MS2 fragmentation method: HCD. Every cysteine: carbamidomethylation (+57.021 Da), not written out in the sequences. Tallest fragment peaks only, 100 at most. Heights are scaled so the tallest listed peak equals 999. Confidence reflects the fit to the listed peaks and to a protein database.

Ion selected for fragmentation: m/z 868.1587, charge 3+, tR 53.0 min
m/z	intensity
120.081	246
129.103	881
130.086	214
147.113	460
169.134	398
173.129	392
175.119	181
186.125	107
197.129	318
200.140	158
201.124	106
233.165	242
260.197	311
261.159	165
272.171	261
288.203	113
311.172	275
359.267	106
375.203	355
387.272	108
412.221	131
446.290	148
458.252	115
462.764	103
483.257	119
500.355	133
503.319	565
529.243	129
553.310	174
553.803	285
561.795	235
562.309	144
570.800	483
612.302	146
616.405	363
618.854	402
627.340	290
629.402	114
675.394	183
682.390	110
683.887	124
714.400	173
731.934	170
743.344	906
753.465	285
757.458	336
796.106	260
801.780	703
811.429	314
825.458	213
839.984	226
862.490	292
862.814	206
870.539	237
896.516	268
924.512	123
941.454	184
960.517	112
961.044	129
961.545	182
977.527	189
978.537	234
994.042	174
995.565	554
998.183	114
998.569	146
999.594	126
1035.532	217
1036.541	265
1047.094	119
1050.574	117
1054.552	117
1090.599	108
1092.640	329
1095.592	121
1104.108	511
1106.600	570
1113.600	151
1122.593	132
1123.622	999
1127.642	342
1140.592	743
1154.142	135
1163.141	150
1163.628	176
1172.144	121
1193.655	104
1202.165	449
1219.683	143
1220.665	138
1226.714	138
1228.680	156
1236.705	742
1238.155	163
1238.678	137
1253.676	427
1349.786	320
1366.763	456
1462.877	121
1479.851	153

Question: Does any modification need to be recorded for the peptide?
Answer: No modification to report.

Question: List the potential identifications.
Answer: KAPVNTAELTDLLIQQNHIGSVIK
Match confidence: high, 99%

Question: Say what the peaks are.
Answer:
- 129.103: y1-H2O
- 130.086: y1-NH3
- 147.113: y1
- 169.134: PV-CO internal
- 197.129: PV internal
- 200.140: b2
- 260.197: y2
- 311.172: PVN internal
- 359.267: y3
- 412.221: PVNT internal
- 446.290: y4
- 462.764: b9++
- 483.257: PVNTA internal
- 503.319: y5
- 553.310: y10-H2O++
- 553.803: y10-NH3++
- 561.795: b11-H2O++
- 562.309: y10++
- 570.800: b11++
- 612.302: PVNTAE internal
- 616.405: y6
- 618.854: y11++
- 627.340: b12++
- 675.394: y12++
- 682.390: b7
- 683.887: b13++
- 731.934: y13++
- 753.465: y7
- 801.780: y22+++
- 811.429: b8
- 825.458: y23+++
- 839.984: y15++
- 862.490: precursor-NH3+++
- 896.516: y16++
- 924.512: b9
- 961.044: y17++
- 961.545: y17++ isotope
- 978.537: y9-NH3
- 994.042: b18++
- 995.565: y9
- 1047.094: y19++
- 1050.574: b19++
- 1095.592: y20-NH3++
- 1104.108: y20++
- 1106.600: y10-NH3
- 1113.600: b21-H2O++
- 1122.593: b21++
- 1123.622: y10
- 1140.592: b11
- 1163.141: b22-H2O++
- 1163.628: b22-NH3++
- 1172.144: b22++
- 1193.655: y22-NH3++
- 1202.165: y22++
- 1219.683: y11-NH3
- 1228.680: b23++
- 1236.705: y11
- 1253.676: b12
- 1349.786: y12
- 1366.763: b13
- 1462.877: y13
- 1479.851: b14